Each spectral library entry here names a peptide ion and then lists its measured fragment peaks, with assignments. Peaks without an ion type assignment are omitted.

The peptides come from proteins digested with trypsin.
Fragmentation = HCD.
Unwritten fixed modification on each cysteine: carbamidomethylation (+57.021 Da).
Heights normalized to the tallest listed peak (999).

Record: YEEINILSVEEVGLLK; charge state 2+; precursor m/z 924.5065
peak 200.140 139 "internal IN-CO"
peak 228.135 219 "internal IN"
peak 243.135 104 "internal EI"
peak 259.094 113 "internal EE"
peak 260.196 109 "y2"
peak 265.119 693 "a2"
peak 293.115 905 "b2"
peak 339.168 155 "internal EIN-H2O"
peak 341.218 159 "internal INI"
peak 357.176 145 "internal EIN"
peak 422.155 999 "b3"
peak 430.303 370 "y4"
peak 529.370 170 "y5"
peak 535.247 101 "b4"
peak 649.283 195 "b5"
peak 658.420 147 "y6"
peak 787.456 233 "y7"
peak 886.527 199 "y8"
peak 973.560 729 "y9"
peak 1086.646 858 "y10"
peak 1199.718 143 "y11"
peak 1313.780 578 "y12"
peak 1426.853 152 "y13"
P(correct): 99%

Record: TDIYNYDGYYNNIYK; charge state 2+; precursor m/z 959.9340
peak 189.087 369 "a2"
peak 217.082 999 "b2"
peak 250.118 248 "internal YN-CO"
peak 278.114 618 "internal YN"
peak 302.171 137 "a3"
peak 310.175 401 "y2"
peak 330.167 970 "b3"
peak 336.122 167 "internal YDG"
peak 423.262 272 "y3"
peak 493.231 161 "b4"
peak 537.307 232 "y4"
peak 590.250 237 "b5-NH3"
peak 651.349 385 "y5"
peak 814.409 305 "y6"
peak 977.469 175 "y7"
peak 1034.487 706 "y8"
peak 1149.528 809 "y9"
peak 1312.572 535 "y10"
peak 1426.629 418 "y11"
peak 1427.623 492 "y11 isotope"
peak 1589.709 178 "y12"
peak 1590.709 302 "y12 isotope"
P(correct): 99%

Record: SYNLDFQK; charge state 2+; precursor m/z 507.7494
peak 120.081 456 "Imm-F"
peak 129.103 484 "y1-H2O"
peak 130.087 156 "y1-NH3"
peak 136.076 715 "Imm-Y"
peak 147.113 339 "y1"
peak 200.139 92 "internal NL-CO"
peak 223.108 999 "a2"
peak 228.135 82 "internal NL"
peak 233.093 42 "b2-H2O"
peak 251.103 73 "b2"
peak 257.161 49 "y2-H2O"
peak 258.145 80 "y2-NH3"
peak 275.173 56 "y2"
peak 276.134 40 "internal FQ"
peak 278.114 33 "internal YN"
peak 343.163 62 "internal NLD"
peak 422.240 94 "y3"
peak 537.267 105 "y4"
peak 650.354 70 "y5"
peak 747.371 61 "y6-NH3"
peak 764.395 226 "y6"
P(correct): 99%

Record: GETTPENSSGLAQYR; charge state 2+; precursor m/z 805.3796
peak 159.076 80 "a2"
peak 175.119 105 "y1"
peak 187.072 101 "b2"
peak 270.109 74 "b3-H2O"
peak 288.119 96 "b3"
peak 338.180 66 "y2"
peak 341.148 53 "internal PEN"
peak 371.156 155 "b4-H2O"
peak 466.245 57 "y3"
peak 611.303 999 "y11++"
peak 615.258 82 "b6"
peak 661.823 71 "y12++"
peak 707.385 92 "y6"
peak 794.414 97 "y7"
peak 881.450 140 "y8"
peak 995.493 135 "y9"
peak 1124.538 89 "y10"
peak 1221.585 712 "y11"
P(correct): 99%